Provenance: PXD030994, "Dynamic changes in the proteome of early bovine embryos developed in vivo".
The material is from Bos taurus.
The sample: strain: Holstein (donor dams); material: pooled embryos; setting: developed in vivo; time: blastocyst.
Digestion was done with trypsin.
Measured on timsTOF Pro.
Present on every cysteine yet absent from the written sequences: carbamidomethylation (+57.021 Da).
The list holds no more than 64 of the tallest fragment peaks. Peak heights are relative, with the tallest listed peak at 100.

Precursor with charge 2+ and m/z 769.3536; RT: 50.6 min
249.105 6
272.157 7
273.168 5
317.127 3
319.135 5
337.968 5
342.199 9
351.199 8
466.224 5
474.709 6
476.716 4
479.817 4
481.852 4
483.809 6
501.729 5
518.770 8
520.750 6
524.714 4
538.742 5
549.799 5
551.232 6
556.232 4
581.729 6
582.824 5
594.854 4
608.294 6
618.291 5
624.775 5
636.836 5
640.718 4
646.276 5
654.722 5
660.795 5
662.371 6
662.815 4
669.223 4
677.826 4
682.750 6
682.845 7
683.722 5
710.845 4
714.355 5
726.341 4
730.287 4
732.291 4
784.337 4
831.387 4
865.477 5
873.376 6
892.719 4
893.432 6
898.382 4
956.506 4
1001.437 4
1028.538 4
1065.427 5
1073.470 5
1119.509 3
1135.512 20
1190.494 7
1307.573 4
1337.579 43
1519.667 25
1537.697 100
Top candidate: SLAMNEHFAADFGK
Confidence in the match: 0.99
Formula: C68H100N18O21S
Theoretical neutral mass: 1536.7031 Da
Mass error: -6.8 ppm
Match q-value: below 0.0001
Fragment annotation:
m/z 272.157: b(3)
m/z 351.199: y(3)
m/z 466.224: y(4)
m/z 608.294: y(6)
m/z 624.775: y(11)-H2O²⁺
m/z 646.276: b(6)
m/z 1001.437: b(9)
m/z 1135.512: y(10)
m/z 1337.579: y(12)
m/z 1537.697: prec